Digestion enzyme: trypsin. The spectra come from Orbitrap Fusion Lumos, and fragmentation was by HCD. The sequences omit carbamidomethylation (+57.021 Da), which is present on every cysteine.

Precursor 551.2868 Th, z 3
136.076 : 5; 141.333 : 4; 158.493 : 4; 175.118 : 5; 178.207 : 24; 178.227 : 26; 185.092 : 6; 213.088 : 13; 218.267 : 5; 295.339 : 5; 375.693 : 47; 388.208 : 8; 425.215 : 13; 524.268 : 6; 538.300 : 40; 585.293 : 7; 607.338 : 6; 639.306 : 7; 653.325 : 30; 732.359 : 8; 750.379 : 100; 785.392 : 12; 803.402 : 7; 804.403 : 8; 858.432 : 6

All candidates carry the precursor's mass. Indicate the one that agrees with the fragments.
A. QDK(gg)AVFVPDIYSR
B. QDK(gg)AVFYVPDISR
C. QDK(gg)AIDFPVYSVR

A, namely QDK(gg)AVFVPDIYSR. Matched b and y ions per candidate: 7 for A, 3 for B and 2 for C.

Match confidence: very high, 99%
Fragment annotation:
mz,ion
136.076,imm. Y
175.118,y1
185.092,internal-PD-CO
213.088,internal-PD
375.693,y6++
425.215,y3
538.300,y4
639.306,b5-NH3
653.325,y5
732.359,y6-H2O
750.379,y6
785.392,b6-H2O
803.402,b6